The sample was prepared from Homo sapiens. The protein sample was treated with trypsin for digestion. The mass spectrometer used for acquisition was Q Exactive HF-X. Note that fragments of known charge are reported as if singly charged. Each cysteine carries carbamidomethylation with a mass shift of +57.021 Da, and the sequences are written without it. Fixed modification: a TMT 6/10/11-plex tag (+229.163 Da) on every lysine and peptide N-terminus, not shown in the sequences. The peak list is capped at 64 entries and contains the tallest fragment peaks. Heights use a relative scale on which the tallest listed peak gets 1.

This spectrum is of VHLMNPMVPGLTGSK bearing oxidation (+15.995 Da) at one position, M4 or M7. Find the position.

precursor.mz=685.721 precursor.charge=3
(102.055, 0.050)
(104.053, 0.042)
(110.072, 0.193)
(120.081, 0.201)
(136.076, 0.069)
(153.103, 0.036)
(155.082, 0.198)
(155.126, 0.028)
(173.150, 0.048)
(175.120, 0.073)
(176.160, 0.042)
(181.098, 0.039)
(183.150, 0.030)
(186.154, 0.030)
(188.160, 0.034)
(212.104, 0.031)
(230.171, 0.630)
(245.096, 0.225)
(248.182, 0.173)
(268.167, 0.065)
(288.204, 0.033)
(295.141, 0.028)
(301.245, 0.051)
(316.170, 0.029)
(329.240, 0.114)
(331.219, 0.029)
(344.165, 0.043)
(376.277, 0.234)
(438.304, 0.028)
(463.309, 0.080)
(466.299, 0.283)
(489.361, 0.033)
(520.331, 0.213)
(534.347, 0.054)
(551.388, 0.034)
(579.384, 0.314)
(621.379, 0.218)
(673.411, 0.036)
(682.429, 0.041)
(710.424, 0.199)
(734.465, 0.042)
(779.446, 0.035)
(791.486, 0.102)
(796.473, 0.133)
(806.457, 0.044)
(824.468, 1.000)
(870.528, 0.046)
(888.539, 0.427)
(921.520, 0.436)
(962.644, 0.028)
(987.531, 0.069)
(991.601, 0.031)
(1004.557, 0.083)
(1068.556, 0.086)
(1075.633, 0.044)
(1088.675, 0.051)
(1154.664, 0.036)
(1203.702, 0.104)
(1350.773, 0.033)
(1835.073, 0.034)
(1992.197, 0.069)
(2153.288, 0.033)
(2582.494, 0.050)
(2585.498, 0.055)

Modified at M7: VHLMNPM(+15.99)VPGLTGSK. There is a fit between b_4+ at 710.424, b_5+ at 824.468 and b_6+ at 921.520 and M7, and none between b_4+ at 710.424, b_5+ at 824.468 and b_6+ at 921.520 and M4.

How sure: very high
Ions assigned:
b_5+: 824.468
cleaved tag: 230.171
b_6+: 921.520
y_7+: 888.539
b_3+: 579.384
b_2+: 466.299
y_1+: 376.277
int(PM(+15.99)): 245.096
y_4+: 621.379
y_3+: 520.331
b_4+: 710.424
int(PG): 155.082
imm H: 110.072
a_5+: 796.473
b_1+: 329.240
y_6+: 791.486
b_7+: 1068.556
b_7-CH4SO+: 1004.557
y_2+: 463.309
int(PGL): 268.167
a_1+: 301.245
y_7-H2O+: 870.528
b_5-H2O+: 806.457
int(PM(+15.99)V): 344.165
imm M: 104.053
y_5+: 734.465
a_4+: 682.429
a_3+: 551.388
int(NP): 212.104
a_2+: 438.304